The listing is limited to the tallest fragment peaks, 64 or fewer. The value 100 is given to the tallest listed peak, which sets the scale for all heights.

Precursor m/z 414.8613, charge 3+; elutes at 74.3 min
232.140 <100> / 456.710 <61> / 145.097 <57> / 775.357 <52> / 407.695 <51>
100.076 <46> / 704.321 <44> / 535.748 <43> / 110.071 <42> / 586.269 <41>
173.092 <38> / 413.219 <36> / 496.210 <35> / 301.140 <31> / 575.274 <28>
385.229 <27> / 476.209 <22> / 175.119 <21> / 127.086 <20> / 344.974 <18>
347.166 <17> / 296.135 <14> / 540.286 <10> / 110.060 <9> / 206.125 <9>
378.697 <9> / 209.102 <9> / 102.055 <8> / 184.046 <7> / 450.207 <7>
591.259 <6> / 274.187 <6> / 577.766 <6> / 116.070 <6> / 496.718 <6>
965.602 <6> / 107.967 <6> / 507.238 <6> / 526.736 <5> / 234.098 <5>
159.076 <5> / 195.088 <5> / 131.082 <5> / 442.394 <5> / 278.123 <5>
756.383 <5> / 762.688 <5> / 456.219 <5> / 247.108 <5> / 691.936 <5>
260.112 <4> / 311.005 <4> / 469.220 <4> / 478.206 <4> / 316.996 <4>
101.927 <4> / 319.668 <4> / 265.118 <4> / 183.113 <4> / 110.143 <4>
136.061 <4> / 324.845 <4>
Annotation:
232.140 y(2)
456.710 y(8)^2+
145.097 a(2)
775.357 y(7)
704.321 y(6)
535.748 y(10)^2+
110.071 immonium H
586.269 y(11)^2+
173.092 b(2)
575.274 y(5)
476.209 y(4)
175.119 y(1)
347.166 y(3)
296.135 int GTH
209.102 int HA
102.055 immonium E
450.207 b(5)-H2O
507.238 y(9)^2+
526.736 y(10)-H2O^2+
159.076 int TG
131.082 int TG-CO
278.123 int GTH-H2O
Proposed peptides:
1. ATGTHAQ(deam)VEDGR	0.99
Mods: deamidation on Q7
Chemical formula: C49H79N17O21
Error: -1.3 ppm
Explained intensity: 59%
Protein's organism: Homo sapiens
Residues the ladder does not order: none

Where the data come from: Source species: Homo sapiens. Recorded for this sample: extract: multidrug inhibitor bead kinase enrichment; method: 2 m monolithic silica-C18 column, Q Exactive. Precursors were fragmented using HCD.